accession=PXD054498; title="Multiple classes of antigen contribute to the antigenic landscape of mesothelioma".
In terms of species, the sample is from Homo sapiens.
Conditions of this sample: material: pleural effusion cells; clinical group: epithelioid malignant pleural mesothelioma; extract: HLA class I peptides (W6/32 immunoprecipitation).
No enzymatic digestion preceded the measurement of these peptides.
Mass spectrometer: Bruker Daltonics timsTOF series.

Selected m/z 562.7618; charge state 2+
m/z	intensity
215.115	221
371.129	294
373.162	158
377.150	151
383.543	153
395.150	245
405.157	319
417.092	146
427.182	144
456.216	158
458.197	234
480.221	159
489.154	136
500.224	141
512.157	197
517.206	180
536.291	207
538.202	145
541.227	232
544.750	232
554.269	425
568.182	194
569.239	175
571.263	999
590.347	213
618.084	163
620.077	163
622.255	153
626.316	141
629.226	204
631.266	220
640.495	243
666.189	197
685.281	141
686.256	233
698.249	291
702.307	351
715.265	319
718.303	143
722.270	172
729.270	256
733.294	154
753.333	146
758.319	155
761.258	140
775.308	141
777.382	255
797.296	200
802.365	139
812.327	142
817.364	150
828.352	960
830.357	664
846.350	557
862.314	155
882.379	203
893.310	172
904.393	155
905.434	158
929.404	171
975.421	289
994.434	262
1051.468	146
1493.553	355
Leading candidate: IEEQAMGSFL
Confidence in the match: almost certain
Also possible: n/a
PTMs: none; Chemical formula: C49H77N11O17S; Mass error: -11.5 ppm; Share of listed intensity explained: 30%; Bond coverage: 6 of 9; Taxon: Homo sapiens; Neutral mass: 1123.509 Da; Order not shown by the fragments: I1-E2, G7-S8, F9-L10
Fragment assignments: b4 = 500.224, y5 = 554.269, b5 = 571.263, b6-NH3 = 685.281, b6 = 702.307, y7 = 753.333, b8-H2O = 828.352, b8 = 846.350, y8 = 882.379, b9-H2O = 975.421, y9-NH3 = 994.434